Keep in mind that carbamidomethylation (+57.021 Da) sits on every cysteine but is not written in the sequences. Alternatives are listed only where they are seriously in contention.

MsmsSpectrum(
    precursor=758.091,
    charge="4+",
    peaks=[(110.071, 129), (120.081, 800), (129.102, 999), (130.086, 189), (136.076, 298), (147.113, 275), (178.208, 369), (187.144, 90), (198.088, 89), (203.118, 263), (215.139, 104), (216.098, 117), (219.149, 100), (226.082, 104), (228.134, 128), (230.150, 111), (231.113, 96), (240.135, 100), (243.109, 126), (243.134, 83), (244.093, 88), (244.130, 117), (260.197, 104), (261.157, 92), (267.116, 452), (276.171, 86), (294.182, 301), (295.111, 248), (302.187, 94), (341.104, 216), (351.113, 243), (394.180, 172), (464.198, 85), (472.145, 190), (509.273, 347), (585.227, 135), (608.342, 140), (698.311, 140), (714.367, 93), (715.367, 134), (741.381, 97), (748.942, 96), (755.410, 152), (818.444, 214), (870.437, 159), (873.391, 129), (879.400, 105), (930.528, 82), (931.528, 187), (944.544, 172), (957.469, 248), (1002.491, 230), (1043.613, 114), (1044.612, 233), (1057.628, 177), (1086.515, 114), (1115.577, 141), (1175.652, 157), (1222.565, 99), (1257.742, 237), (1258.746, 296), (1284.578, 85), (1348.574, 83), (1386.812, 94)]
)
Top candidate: unidentified

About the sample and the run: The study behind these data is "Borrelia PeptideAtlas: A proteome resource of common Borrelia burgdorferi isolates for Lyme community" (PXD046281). organism=Borreliella burgdorferi.